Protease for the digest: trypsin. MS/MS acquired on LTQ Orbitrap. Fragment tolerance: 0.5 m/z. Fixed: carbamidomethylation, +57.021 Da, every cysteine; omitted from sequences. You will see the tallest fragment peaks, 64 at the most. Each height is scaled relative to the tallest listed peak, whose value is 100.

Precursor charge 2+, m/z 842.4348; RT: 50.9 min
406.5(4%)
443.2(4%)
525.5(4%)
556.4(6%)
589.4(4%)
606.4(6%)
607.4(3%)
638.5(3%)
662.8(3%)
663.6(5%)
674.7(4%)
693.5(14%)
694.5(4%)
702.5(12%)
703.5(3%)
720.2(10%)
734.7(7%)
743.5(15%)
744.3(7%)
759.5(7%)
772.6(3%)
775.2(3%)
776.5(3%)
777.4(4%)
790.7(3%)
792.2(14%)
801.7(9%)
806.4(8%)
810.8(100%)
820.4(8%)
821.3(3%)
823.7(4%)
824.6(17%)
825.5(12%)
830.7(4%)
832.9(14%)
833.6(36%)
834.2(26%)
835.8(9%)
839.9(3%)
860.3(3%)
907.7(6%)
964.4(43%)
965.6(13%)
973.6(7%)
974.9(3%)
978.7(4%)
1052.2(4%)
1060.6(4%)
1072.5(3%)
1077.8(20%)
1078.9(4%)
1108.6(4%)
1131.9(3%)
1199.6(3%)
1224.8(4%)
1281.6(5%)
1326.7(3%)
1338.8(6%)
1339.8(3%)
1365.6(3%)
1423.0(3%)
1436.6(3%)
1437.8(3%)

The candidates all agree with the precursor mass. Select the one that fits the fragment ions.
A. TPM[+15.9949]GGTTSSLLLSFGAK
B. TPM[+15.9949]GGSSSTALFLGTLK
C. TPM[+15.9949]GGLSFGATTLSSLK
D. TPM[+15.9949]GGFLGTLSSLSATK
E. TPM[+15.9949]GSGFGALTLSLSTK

The peptide is TPM[+15.9949]GGFLGTLSSLSATK (D). For the b and y ions, the match counts are 5 for A, 6 for B, 7 for C, 17 for D and 6 for E.

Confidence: 0.99
Fragment annotation:
ion	m/z
y6	606.4
y7	693.5
y7 M+1	694.5
b7-H2O	702.5
b7-H2O M+1	703.5
b7	720.2
y15²⁺	743.5
b8-H2O	759.5
b8	777.4
y16²⁺	792.2
y8	806.4
parent-H2O²⁺	833.6
b9-H2O	860.3
y9	907.7
y10	964.4
y10 M+1	965.6
b10-H2O	973.6
y11	1077.8
y11 M+1	1078.9
y12	1224.8
y13	1281.6
y14	1338.8
y14 M+1	1339.8
b14	1365.6
b15	1436.6
b15 M+1	1437.8